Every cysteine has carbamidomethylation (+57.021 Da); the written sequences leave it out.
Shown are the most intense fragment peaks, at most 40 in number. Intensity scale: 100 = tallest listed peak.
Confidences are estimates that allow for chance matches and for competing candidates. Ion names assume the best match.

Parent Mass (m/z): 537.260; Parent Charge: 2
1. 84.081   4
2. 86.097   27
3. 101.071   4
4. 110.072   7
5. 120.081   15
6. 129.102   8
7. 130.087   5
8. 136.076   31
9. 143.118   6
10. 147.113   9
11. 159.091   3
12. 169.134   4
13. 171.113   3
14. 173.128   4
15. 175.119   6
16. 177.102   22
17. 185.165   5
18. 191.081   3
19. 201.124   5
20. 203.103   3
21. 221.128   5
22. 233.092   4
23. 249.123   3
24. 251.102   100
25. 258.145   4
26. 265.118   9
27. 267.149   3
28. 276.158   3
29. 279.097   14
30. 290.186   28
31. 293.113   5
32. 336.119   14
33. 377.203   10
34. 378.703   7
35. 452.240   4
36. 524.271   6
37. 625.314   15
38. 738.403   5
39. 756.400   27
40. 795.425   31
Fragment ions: {"imm K-NH3": 84.081, "imm L/I": 86.097, "imm F": 120.081, "y1-H2O": 129.102, "y1-NH3": 130.087, "imm Y": 136.076, "internal GL-CO": 143.118, "y1": 147.113, "internal GL": 171.113, "internal TF-CO": 221.128, "internal TF": 249.123, "a2": 251.102, "y2-H2O": 258.145, "y2": 276.158, "b2": 279.097, "b3": 336.119, "y3": 377.203, "y4": 524.271, "y5": 625.314, "y6": 738.403, "y7": 795.425}
Suggested sequence: DYGLTFTEK
Posterior probability: 0.99
Mods: none | Intensity explained: 67% | Bonds covered: 7 of 8 | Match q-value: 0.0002 | Taxon: Psylliodes chrysocephalus | Neutral mass: 1072.505 Da | Residues whose order the peaks leave open: D1-Y2

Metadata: The origin of the sample is Psylliodes chrysocephalus. Experimental condition: material: whole body, adult females (pool of 4). Peptides were produced with trypsin as the protease. Spectra from Q Exactive, fragmentation method HCD.